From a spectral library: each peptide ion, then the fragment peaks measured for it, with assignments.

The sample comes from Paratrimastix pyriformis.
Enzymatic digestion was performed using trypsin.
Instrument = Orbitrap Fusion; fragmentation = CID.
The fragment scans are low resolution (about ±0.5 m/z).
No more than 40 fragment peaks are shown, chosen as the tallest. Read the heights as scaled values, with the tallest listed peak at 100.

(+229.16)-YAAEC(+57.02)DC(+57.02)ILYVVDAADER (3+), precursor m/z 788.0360
304.27 19 y2
419.02 24 y3
478.88 13
490.25 14 y4
561.24 89 y5
577.32 14
593.10 15
606.76 35 b8^2
623.58 14
624.40 36
663.41 99 b9^2
664.30 14
676.23 75 y6
692.33 14
733.86 14
744.87 100 b10^2
770.15 27 y13^2
775.04 42 y7
776.12 26 y7 isotope
777.06 15
794.36 41 b11^2
823.81 18
843.90 58 b12^2
874.38 44 y8
881.17 14
901.50 19 b13^2
936.88 44 b14^2
957.85 22
972.52 53 b15^2
1031.43 20
1037.44 24 y9
1066.80 14
1095.82 14
1102.65 23
1103.35 38
1104.52 41
1115.65 15
1150.68 20 y10
1212.70 22 b8
1325.65 26 b9
Confidence: near certain

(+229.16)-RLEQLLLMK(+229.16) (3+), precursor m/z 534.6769
230.19 7
314.80 14 b3^2
376.38 41 y1
378.88 15 b4^2
421.40 19
426.96 9
435.35 42 b5^2
451.68 43
477.91 25
491.82 100 b6^2
506.48 6
507.33 71 y2
508.36 7 y2 isotope
514.37 30
517.19 8
525.18 6
525.98 8
528.99 18 p-H2O^3
548.36 44 b7^2
549.14 6
575.29 10
578.50 6
613.91 15 b8^2
619.64 7
620.37 49 y3
621.41 5 y3 isotope
622.88 11
686.87 7
713.96 7
722.69 57
724.22 71
733.54 17 y4
739.35 6
756.49 5 b4
803.53 9
846.56 4 y5
852.58 6 b5-NH3
869.64 9 b5
965.69 5 b6-NH3
982.66 9 b6
Confidence: near certain

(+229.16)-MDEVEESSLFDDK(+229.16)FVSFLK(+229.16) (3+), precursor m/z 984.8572
376.25 15 y1
476.30 18 b2
605.24 19 b3
664.15 100 y7^2
704.39 10 b4
721.68 43 y8^2
723.29 23 y4
779.07 13 y9^2
822.53 17 y5
833.25 20 b5
852.75 10 y10^2
933.69 14
952.54 11 y12^2 or y6-NH3
953.60 10
962.48 18 b6
967.46 19
969.55 13 y6
973.14 17
975.75 11
996.52 12 y13^2
1051.72 13 y14-H2O^2
1060.82 20 y14^2
1066.29 27 b14^2
1125.20 11 y15^2
1150.81 13
1159.66 14
1175.01 22 y16^2
1233.21 11
1239.79 32
1289.45 14 b18^2
1297.05 10 y18^2
1362.70 10
1398.69 12
1399.61 75
1400.49 23
1511.79 25 b11
1512.77 18 b11 isotope
1626.79 24 b12
1627.71 15 b12 isotope
1628.44 12
Confidence: near certain

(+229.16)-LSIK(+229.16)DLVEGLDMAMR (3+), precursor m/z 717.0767
230.30 6
343.29 2 b1
450.95 7 b4^2
460.05 3
473.25 2
508.55 100 b5^2 or y4
565.10 17 b6^2
614.53 13 b7^2
656.46 6
665.24 2
679.20 16 b8^2
693.34 2
699.56 5
700.68 5
705.85 5
707.61 8 b9^2
711.34 5 p-H2O^3
750.50 2
764.22 7 b10^2
793.35 8 y7
794.35 4 y7 isotope
821.32 19 b11^2
822.02 41
861.52 3
886.77 3
887.56 9
904.43 14 y14^2 or y8-H2O
922.38 9 y8
923.16 19
961.06 8
988.16 4 b14^2
989.52 6
996.39 3
997.32 20
998.17 43
1021.41 4 y9
1022.41 3 y9 isotope
1134.65 10 y10
1135.60 9 y10 isotope
1136.60 3
Confidence: near certain

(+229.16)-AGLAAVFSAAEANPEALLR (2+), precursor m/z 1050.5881
358.27 22 b2
443.27 22 a3
471.31 66 b3
472.30 32
542.36 47 b4
543.27 19 b4 isotope
613.65 100 b5
698.30 32 y6
712.41 80 b6
713.60 48 b6 isotope
813.34 20
859.53 46 b7
860.70 25 b7 isotope
883.45 42 y8
884.55 24 y8 isotope
999.53 21 b9-H2O
1000.63 23
1018.61 22
1033.29 19
1083.69 28 y10
1154.64 19 y11
1155.76 21
1217.74 27 b11
1218.87 27
1241.81 40 y12
1242.86 46
1288.91 24 b12
1388.81 88 y13
1389.80 92 y13 isotope
1390.73 21
1402.90 32 b13
1403.89 43
1487.78 22 y14
1488.94 56
1558.92 28 y15
1559.83 37
1630.01 29 y16
1630.95 39
1800.97 20
1946.29 30
Confidence: near certain